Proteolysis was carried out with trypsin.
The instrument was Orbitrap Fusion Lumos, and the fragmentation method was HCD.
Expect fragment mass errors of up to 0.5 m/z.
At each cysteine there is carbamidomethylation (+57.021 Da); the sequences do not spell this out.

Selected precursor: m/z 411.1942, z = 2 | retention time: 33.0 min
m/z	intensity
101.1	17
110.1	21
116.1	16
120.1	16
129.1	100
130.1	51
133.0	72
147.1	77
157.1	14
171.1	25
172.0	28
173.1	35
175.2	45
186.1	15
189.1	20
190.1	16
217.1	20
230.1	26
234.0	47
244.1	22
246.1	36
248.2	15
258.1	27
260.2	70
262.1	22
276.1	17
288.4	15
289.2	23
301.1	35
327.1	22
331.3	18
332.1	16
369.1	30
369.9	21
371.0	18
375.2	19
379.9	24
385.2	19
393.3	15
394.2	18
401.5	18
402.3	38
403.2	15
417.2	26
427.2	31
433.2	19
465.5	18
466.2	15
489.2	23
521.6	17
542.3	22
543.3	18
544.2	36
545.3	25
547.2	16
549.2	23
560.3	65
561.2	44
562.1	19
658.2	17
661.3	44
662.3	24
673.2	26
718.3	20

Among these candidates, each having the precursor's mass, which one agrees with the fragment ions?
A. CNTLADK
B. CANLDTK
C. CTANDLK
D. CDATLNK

The answer is C. Match counts for b and y ions: 7 for A, 4 for B, 9 for C and 5 for D.

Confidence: 99%
Assigned peaks:
y1-H2O 129.1
a1 133.0
y1 147.1
a2 234.0
b2-H2O 244.1
y2 260.2
b2 262.1
y6 2+ 331.3
y3 375.2
parent-H2O 2+ 402.3
y4 489.2
b5-H2O 544.2
y5 560.3
b6-NH3 658.2
y6 661.3
y6 M+1 662.3